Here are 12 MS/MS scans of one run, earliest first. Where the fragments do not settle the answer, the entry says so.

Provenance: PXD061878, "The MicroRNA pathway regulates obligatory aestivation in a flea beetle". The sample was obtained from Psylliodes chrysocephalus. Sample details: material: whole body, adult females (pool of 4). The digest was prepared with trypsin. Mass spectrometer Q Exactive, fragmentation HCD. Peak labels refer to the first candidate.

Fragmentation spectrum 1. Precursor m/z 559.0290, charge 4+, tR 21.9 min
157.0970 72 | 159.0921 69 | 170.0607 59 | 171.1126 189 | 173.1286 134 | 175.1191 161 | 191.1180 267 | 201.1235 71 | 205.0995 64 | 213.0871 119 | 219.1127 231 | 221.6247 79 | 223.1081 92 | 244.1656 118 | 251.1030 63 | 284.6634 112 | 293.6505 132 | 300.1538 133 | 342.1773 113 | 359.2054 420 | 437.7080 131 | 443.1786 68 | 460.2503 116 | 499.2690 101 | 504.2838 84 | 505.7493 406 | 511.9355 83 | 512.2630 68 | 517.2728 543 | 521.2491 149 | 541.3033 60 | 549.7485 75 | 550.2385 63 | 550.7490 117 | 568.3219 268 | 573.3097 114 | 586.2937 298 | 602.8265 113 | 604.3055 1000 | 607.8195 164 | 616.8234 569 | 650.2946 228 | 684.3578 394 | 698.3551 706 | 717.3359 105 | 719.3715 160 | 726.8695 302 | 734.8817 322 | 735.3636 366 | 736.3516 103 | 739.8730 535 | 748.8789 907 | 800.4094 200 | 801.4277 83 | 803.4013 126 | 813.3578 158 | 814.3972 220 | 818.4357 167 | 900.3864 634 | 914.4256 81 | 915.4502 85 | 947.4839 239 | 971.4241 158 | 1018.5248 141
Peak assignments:
175.1191 → y1 +R
359.2054 → y3 +PS
460.2503 → y4 +T
517.2728 → y5 +G
604.3055 → y6 +S
573.3097 → b10++
616.8234 → b11++ +S
698.3551 → b12++ +Y
748.8789 → b13++ +T
814.3972 → b14++ +M
342.1773 → y3-NH3
221.6247 → y4-H2O++
586.2937 → y6-H2O
293.6505 → y6-H2O++
717.3359 → y7-H2O
607.8195 → b11-H2O++
739.8730 → b13-H2O++
173.1286 → internal-TV-CO
201.1235 → internal-TV
223.1081 → internal-YS-CO
251.1030 → internal-YS
Match: RPYSTRPTVSSYTMSGTPSR selected as M+2 (0.90)
Modified residues: none | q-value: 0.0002 | Protein: Uncharacterized protein (PSYICH_LOCUS8518, A0A9P0GG61) | Taxon: Psylliodes chrysocephalus

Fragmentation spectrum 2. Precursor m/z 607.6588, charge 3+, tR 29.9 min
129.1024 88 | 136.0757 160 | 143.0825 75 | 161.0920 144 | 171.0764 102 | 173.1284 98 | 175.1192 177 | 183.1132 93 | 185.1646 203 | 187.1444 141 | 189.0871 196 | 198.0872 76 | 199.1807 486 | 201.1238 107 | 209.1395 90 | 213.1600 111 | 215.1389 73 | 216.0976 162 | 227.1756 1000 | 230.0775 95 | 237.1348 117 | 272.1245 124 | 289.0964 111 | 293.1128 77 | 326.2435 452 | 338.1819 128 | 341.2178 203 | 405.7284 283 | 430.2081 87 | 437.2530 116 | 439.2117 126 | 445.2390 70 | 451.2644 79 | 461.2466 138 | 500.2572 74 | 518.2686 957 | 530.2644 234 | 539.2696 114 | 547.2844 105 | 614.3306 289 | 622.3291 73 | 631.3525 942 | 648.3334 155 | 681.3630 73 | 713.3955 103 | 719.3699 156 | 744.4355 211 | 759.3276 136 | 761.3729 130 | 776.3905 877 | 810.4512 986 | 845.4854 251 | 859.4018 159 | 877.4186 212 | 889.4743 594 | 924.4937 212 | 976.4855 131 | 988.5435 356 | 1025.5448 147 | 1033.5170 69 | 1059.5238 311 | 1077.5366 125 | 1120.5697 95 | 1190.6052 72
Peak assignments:
175.1192 → y1 +R
461.2466 → y4 +TQG
518.2686 → y5 +G
631.3525 → y6 +I
744.4355 → y7 +I
845.4854 → y8 +T
237.1348 → b2 +HV
338.1819 → b3 +T
437.2530 → b4 +V
622.3291 → b6 +GQ
877.4186 → b9 +D(-h2o)GT
439.2117 → b9++
976.4855 → b10 +V
1077.5366 → b11 +T
539.2696 → b11++
500.2572 → y5-H2O
614.3306 → y6-NH3
859.4018 → b9-H2O
430.2081 → b9-H2O++
1059.5238 → b11-H2O
530.2644 → b11-H2O++
209.1395 → a2
Match: HVTVGQD(-h2o)GTVTIIGTQGR (0.60) or HVTVGQDGT(-h2o)VTIIGTQGR (0.25)
The fragments leave the site open.
Protein: Uncharacterized protein (PSYICH_LOCUS1754, A0A9P0CJC7) | Taxon: Psylliodes chrysocephalus

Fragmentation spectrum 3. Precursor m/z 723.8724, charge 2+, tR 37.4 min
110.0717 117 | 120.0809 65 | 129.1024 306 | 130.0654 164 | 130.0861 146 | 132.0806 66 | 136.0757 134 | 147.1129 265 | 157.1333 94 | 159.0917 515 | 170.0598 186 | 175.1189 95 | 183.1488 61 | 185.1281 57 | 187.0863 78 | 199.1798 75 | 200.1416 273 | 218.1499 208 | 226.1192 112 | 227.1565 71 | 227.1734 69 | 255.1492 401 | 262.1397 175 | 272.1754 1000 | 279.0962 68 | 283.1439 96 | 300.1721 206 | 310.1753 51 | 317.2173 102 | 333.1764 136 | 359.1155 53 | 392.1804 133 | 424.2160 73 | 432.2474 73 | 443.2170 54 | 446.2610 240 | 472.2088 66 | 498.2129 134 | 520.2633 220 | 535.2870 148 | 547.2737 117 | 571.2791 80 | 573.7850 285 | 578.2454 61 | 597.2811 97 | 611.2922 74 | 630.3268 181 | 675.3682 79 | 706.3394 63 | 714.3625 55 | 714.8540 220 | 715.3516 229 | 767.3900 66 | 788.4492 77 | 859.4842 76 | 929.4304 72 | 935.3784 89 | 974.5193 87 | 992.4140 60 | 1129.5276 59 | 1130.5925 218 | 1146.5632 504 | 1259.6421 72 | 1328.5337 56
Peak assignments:
147.1129 → y1 +K
218.1499 → y2 +A
317.2173 → y3 +V
432.2474 → y4 +D
547.2737 → y5 +D
675.3682 → y6 +K
788.4492 → y7 +L
859.4842 → y8 +A
974.5193 → y9 +D
1146.5632 → y11 +GD
573.7850 → y11++
1259.6421 → y12 +L
630.3268 → y12++
300.1721 → b2 +WL
1129.5276 → b10
129.1024 → y1-H2O
130.0861 → y1-NH3
272.1754 → a2
714.3625 → prec-H2O++
714.8540 → prec-NH3++
157.1333 → internal-AL-CO
185.1281 → internal-AL
159.0917 → Imm-W
715.3516 → prec-NH3++ isotope
Match: WLGDDALKDDVAK selected as M+1 (0.99)
Modified residues: none | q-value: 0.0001 | Protein: Heat shock protein 83 (PSYICH_LOCUS3744, A0A9P0CMD7) | Taxon: Psylliodes chrysocephalus

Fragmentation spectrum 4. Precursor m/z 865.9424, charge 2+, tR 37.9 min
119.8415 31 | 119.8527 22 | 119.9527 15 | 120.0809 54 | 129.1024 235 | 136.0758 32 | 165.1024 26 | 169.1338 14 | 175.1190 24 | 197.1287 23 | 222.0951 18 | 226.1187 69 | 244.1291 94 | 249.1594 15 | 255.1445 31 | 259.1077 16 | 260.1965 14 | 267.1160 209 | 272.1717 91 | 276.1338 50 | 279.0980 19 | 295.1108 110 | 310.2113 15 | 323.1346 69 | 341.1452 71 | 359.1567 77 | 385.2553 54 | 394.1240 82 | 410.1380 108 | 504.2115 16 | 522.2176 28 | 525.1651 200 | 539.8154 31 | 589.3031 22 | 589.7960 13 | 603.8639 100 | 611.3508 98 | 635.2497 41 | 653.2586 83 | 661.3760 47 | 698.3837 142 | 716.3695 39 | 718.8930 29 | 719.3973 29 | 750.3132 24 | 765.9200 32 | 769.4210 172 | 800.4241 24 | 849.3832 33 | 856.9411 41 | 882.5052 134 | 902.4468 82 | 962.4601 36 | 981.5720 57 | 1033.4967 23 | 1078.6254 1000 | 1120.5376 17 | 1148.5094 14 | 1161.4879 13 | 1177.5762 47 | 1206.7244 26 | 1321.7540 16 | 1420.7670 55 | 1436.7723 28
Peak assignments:
175.1190 → y1 +R
272.1717 → y2 +P
385.2553 → y3 +I
611.3508 → y5 +PE
698.3837 → y6 +S
769.4210 → y7 +A
882.5052 → y8 +L
981.5720 → y9 +V
1078.6254 → y10 +P
539.8154 → y10++
1206.7244 → y11 +K
603.8639 → y11++
1321.7540 → y12 +D
661.3760 → y12++
1436.7723 → y13 +D
718.8930 → y13++
800.4241 → y14++ +Y
295.1108 → b2 +MY
410.1380 → b3 +D
525.1651 → b4 +D
653.2586 → b5 +K
750.3132 → b6 +P
849.3832 → b7 +V
962.4601 → b8 +L
1033.4967 → b9 +A
1120.5376 → b10 +S
255.1445 → y2-NH3
635.2497 → b5-H2O
267.1160 → a2
856.9411 → prec-H2O++
169.1338 → internal-PV-CO
197.1287 → internal-PV
244.1291 → internal-DK
279.0980 → internal-YD
310.2113 → internal-PVL
359.1567 → internal-DDK
394.1240 → internal-YDD
522.2176 → internal-YDDK
136.0758 → Imm-Y
719.3973 → y13++ isotope
Match: MYDDKPVLASPEIPR (0.99)
Modified residues: none | Precursor mass error: -0.4 ppm | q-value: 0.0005 | Protein: Uncharacterized protein (PSYICH_LOCUS6820, A0A9P0GC37) | Taxon: Psylliodes chrysocephalus

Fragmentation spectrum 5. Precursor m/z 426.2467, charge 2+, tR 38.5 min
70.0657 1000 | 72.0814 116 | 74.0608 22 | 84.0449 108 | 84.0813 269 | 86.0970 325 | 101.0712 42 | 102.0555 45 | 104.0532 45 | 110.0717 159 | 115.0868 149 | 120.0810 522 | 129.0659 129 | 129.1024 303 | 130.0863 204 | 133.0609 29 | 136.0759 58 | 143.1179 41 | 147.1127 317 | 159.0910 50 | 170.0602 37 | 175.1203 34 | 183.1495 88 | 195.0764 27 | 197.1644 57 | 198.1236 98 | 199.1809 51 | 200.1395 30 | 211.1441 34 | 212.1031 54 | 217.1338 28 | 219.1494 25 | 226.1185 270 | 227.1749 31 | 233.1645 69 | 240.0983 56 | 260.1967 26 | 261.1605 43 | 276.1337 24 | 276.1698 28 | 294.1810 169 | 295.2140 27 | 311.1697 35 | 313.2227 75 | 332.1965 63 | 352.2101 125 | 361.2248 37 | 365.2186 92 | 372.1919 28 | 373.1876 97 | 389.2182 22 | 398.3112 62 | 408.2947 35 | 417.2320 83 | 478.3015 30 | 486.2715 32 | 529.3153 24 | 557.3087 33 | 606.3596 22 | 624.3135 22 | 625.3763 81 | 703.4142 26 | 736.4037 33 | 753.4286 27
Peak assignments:
147.1127 → y1 +K
294.1810 → y2 +F
365.2186 → y3 +A
478.3015 → y4 +L
625.3763 → y5 +F
753.4286 → y6 +Q
226.1185 → b2 +PQ
373.1876 → b3 +F
486.2715 → b4 +L
557.3087 → b5 +A
129.1024 → y1-H2O
130.0863 → y1-NH3
276.1698 → y2-H2O
736.4037 → y6-NH3
198.1236 → a2
529.3153 → a5
417.2320 → prec-NH3++
233.1645 → internal-FL-CO
261.1605 → internal-FL
276.1337 → internal-QF
332.1965 → internal-FLA
389.2182 → internal-QFL
70.0657 → Imm-P
84.0449 → Imm-Q-NH3
84.0813 → Imm-K-NH3
86.0970 → Imm-L/I
101.0712 → Imm-Q
120.0810 → Imm-F
Match: PQFLAFK selected as M+1 (0.90)
Modified residues: none

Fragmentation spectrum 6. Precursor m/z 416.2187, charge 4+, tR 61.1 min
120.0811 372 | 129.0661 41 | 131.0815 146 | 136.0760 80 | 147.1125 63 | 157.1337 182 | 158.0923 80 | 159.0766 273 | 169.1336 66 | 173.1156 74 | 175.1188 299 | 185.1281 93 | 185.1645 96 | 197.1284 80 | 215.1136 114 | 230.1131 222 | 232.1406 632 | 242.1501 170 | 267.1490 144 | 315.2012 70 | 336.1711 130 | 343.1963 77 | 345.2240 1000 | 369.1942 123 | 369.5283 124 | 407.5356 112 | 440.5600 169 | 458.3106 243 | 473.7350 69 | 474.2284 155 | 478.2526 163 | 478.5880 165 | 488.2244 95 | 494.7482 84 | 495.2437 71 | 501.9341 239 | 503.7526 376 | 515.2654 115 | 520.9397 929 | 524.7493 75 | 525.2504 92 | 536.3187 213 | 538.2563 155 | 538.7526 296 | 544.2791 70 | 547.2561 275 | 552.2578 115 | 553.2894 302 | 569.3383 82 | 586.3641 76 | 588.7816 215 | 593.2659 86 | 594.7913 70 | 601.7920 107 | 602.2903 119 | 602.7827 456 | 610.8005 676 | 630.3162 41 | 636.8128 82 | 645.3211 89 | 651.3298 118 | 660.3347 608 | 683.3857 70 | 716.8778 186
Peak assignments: nothing assigned
Match: not identified

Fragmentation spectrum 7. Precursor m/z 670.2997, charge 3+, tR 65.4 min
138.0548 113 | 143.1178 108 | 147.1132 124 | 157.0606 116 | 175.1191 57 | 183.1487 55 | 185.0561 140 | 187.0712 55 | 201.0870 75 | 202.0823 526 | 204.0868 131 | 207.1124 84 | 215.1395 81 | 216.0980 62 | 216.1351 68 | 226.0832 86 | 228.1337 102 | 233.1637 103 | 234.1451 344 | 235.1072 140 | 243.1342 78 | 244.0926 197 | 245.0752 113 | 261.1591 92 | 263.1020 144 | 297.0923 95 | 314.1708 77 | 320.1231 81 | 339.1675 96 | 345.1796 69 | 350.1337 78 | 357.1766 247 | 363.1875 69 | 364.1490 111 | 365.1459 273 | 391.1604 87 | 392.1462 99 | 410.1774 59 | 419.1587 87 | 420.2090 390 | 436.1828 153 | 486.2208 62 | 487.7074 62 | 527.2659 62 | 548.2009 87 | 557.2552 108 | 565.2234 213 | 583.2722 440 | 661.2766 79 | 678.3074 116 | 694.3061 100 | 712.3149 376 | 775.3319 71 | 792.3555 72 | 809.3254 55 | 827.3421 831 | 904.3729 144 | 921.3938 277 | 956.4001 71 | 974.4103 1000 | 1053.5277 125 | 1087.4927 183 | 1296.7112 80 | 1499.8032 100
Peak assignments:
147.1132 → y1 +K
234.1451 → y2 +S
363.1875 → y3 +E
420.2090 → y4 +G
583.2722 → y5 +Y
712.3149 → y6 +E
827.3421 → y7 +D
974.4103 → y8 +F
487.7074 → y8++
1087.4927 → y9 +L
202.0823 → b2 +SN
365.1459 → b3 +Y
436.1828 → b4 +A
565.2234 → b5 +E
678.3074 → b6 +L
792.3555 → b7 +N
921.3938 → b8 +E
216.1351 → y2-H2O
345.1796 → y3-H2O
694.3061 → y6-H2O
809.3254 → y7-H2O
956.4001 → y8-H2O
185.0561 → b2-NH3
419.1587 → b4-NH3
548.2009 → b5-NH3
661.2766 → b6-NH3
775.3319 → b7-NH3
904.3729 → b8-NH3
187.0712 → internal-GE
201.0870 → internal-AE
207.1124 → internal-YA-CO
215.1395 → internal-EL-CO
216.0980 → internal-NE-CO
226.0832 → internal-NE-H2O
228.1337 → internal-LN
233.1637 → internal-LF-CO
235.1072 → internal-YA
243.1342 → internal-EL
244.0926 → internal-NE
245.0752 → internal-DE
261.1591 → internal-LF
263.1020 → internal-FD
314.1708 → internal-AEL
339.1675 → internal-ELN-H2O
350.1337 → internal-EYG
357.1766 → internal-ELN
364.1490 → internal-YAE
392.1462 → internal-FDE
486.2208 → internal-ELNE
Match: SNYAELNELFDEYGESK selected as M+1 (0.99)
Modified residues: none | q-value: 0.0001 | Protein: Glutathione peroxidase (PSYICH_LOCUS2351, A0A9P0CJH2) | Taxon: Psylliodes chrysocephalus

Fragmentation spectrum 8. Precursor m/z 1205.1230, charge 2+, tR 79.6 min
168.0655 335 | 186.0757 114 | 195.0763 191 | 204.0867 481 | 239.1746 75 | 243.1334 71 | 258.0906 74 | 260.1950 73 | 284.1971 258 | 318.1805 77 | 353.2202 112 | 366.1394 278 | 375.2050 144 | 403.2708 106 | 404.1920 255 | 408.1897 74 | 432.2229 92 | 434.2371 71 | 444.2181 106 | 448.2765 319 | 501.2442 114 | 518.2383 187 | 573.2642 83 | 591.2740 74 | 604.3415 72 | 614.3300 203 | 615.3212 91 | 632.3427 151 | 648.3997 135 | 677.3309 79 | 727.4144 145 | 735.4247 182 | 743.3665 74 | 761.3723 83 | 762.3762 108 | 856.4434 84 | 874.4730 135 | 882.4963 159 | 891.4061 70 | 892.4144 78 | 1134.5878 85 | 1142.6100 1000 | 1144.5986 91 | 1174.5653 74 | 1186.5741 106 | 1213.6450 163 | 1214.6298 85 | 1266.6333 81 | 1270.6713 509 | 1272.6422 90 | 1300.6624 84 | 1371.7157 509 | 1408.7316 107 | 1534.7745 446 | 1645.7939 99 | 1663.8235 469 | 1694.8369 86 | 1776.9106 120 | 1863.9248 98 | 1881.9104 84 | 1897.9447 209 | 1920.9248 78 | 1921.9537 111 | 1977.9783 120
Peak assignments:
260.1950 → y2 +LK
448.2765 → y4 +ST
648.3997 → y6 +SI
735.4247 → y7 +S
882.4963 → y8 +F
1142.6100 → y10 +PY
1213.6450 → y11 +A
1270.6713 → y12 +G
1371.7157 → y13 +T
1534.7745 → y14 +Y
1663.8235 → y15 +E
1776.9106 → y16 +I
1863.9248 → y17 +S
1977.9783 → y19 +GG
284.1971 → b3 +IGI
632.3427 → b7
874.4730 → b9 +IE
1266.6333 → b13
1645.7939 → y15-H2O
614.3300 → b7-H2O
727.4144 → b8-H2O
856.4434 → b9-H2O
604.3415 → a7
243.1334 → internal-IE
318.1805 → internal-GIF
375.2050 → internal-GIFG
408.1897 → internal-PYF
Match: IGIFGGSIEYTGAPYFSSISTLK selected as M+1 (0.99)
Modified residues: none | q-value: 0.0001 | Protein: ATP-dependent (S)-NAD(P)H-hydrate dehydratase (PSYICH_LOCUS6230, A0A9P0CNA4) | Taxon: Psylliodes chrysocephalus

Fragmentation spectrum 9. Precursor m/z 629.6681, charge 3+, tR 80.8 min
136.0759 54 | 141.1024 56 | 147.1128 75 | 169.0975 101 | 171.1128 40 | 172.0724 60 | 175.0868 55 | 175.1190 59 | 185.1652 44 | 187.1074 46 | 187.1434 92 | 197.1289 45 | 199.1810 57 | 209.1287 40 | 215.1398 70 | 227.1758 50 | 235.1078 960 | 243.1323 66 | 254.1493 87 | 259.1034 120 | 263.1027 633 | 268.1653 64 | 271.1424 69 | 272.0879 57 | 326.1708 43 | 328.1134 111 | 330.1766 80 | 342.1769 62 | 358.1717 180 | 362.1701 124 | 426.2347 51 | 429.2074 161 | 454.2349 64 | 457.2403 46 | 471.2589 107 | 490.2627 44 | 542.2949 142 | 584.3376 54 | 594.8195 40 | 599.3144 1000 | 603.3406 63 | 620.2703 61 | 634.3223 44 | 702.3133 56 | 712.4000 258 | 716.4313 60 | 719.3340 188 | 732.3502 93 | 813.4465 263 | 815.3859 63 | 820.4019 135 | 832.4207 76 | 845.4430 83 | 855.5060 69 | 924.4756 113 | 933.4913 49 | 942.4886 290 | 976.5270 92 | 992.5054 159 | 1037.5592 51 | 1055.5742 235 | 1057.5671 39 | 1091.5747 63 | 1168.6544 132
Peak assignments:
147.1128 → y1 +K
429.2074 → y4 +N(-nh3)GQ
542.2949 → y5 +L
599.3144 → y6 +G
712.4000 → y7 +I
813.4465 → y8 +T
942.4886 → y9 +E
1055.5742 → y10 +I
1168.6544 → y11 +L
263.1027 → b2 +DF
362.1701 → b3 +V
620.2703 → b6 +SGN
719.3340 → b7 +V
832.4207 → b8 +L
924.4756 → y9-H2O
1037.5592 → y10-H2O
702.3133 → b7-NH3
815.3859 → b8-NH3
235.1078 → a2
169.0975 → internal-VS-H2O
171.1128 → internal-IG
172.0724 → internal-GN
187.1074 → internal-VS
187.1434 → internal-TI-CO
197.1289 → internal-TI-H2O
199.1810 → internal-LI-CO
215.1398 → internal-TI
227.1758 → internal-LI
243.1323 → internal-IE
259.1034 → internal-SGN
271.1424 → internal-GNV
358.1717 → internal-VSGN
Match: DFVSGNVLIETIGLN(-nh3)GQK (0.50) or DFVSGNVLIETIGLNGQ(-nh3)K (0.25)
The fragments leave the site open.

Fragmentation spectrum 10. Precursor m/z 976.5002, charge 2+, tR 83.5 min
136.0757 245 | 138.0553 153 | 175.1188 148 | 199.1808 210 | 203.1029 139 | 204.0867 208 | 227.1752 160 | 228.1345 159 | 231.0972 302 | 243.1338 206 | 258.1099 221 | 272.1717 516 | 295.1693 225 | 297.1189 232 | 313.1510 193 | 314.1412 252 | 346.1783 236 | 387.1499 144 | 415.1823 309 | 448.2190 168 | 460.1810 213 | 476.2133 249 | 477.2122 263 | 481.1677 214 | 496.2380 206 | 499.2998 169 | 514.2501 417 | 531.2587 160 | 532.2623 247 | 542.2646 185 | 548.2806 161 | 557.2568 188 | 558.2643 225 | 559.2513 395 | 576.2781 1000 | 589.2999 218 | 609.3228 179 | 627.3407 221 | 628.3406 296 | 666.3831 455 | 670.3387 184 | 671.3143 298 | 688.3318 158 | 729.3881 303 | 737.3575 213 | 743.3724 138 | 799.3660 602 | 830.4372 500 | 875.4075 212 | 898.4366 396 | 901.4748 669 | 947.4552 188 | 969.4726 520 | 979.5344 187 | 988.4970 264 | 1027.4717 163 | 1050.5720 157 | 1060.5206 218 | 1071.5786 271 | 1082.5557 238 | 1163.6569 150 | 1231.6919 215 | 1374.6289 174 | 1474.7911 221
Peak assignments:
295.1693 → y2 +IY
314.1412 → b3 +QGQ
477.2122 → b4 +Y
576.2781 → b5 +V
875.4075 → b8 +PMA
988.4970 → b9 +I
1374.6289 → b12 +EEQ
947.4552 → y8-NH3
297.1189 → b3-NH3
460.1810 → b4-NH3
558.2643 → b5-H2O
559.2513 → b5-NH3
548.2806 → a5
387.1499 → internal-EEQ
448.2190 → internal-GQYV
542.2646 → internal-PMAIE
136.0757 → Imm-Y
Match: QGQYVPMAIEEQVAIIY (0.80)

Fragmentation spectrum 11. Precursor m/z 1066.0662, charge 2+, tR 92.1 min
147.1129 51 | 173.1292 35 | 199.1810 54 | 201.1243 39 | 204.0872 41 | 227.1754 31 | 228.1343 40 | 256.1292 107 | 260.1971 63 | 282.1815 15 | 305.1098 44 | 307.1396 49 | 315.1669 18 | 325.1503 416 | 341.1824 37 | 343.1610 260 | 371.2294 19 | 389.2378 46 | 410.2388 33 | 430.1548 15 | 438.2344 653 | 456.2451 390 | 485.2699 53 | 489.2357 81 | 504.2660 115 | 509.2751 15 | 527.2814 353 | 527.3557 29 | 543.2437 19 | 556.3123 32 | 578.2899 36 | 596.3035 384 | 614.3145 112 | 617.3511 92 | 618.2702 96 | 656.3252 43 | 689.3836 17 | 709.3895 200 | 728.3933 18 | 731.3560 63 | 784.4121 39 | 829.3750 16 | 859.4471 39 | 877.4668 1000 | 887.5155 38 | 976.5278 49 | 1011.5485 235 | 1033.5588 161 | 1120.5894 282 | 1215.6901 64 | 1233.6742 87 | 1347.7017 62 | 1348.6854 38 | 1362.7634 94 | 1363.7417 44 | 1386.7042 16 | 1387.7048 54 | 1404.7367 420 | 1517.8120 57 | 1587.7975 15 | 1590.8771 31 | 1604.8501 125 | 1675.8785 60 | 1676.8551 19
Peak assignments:
147.1129 → y1 +K
260.1971 → y2 +L
389.2378 → y3 +E
504.2660 → y4 +D
617.3511 → y5 +L
877.4668 → y7 +PY
976.5278 → y8 +V
1033.5588 → y9 +G
1120.5894 → y10 +S
1233.6742 → y11 +L
1404.7367 → y13 +GN
1517.8120 → y14 +I
1604.8501 → y15 +S
1675.8785 → y16 +A
256.1292 → b2 +(fo)-NL
343.1610 → b3 +S
456.2451 → b4 +L
527.2814 → b5 +A
614.3145 → b6 +S
784.4121 → b8 +IG
1011.5485 → b10 +NL
371.2294 → y3-H2O
859.4471 → y7-H2O
1387.7048 → y13-NH3
325.1503 → b3-H2O
438.2344 → b4-H2O
509.2751 → b5-H2O
596.3035 → b6-H2O
709.3895 → b7-H2O
228.1343 → a2
315.1669 → a3
173.1292 → internal-LS-CO
201.1243 → internal-LS
341.1824 → internal-SGVP
489.2357 → internal-PYLD
731.3560 → internal-PYLDEL
Match: (fo)-NLSLASIGNLSGVPYLDELK (0.90)
Modified residues: formylation on the N-terminus | Precursor mass error: -1.4 ppm | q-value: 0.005 | Protein: Cytochrome b-c1 complex subunit 2, mitochondrial (PSYICH_LOCUS1411, A0A9P0G6Y1) | Taxon: Psylliodes chrysocephalus

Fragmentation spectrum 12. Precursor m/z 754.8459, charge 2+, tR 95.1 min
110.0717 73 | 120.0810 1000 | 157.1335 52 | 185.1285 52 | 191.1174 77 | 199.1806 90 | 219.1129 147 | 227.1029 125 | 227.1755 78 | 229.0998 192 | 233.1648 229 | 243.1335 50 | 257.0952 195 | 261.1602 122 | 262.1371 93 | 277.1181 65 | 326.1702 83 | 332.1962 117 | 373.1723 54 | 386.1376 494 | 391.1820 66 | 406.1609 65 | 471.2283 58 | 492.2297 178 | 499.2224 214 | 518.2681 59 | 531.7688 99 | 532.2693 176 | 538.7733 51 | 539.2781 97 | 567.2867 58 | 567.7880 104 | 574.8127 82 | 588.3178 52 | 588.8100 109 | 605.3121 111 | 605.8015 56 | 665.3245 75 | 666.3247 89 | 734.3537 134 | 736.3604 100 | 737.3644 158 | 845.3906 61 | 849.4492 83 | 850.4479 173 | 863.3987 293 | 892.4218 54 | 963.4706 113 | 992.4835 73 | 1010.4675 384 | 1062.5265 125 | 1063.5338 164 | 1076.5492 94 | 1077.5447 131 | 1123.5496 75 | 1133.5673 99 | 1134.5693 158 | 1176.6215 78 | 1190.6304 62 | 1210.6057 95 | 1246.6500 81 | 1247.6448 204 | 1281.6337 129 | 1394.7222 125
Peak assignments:
262.1371 → y2 +DK
391.1820 → y3 +E
492.2297 → y4 +T
605.3121 → y5 +L
734.3537 → y6 +E
863.3987 → y7 +E
1010.4675 → y8 +F
1123.5496 → y9 +L
257.0952 → b2 +C(pyrocam)L
386.1376 → b3 +E
499.2224 → b4 +L
373.1723 → y3-H2O
845.3906 → y7-H2O
229.0998 → a2
471.2283 → a4
233.1648 → internal-LF-CO
243.1335 → internal-LE
261.1602 → internal-LF
277.1181 → internal-FE
406.1609 → internal-FEE
120.0810 → Imm-F
Match: C(pyrocam)LELFEELTEDK (0.75)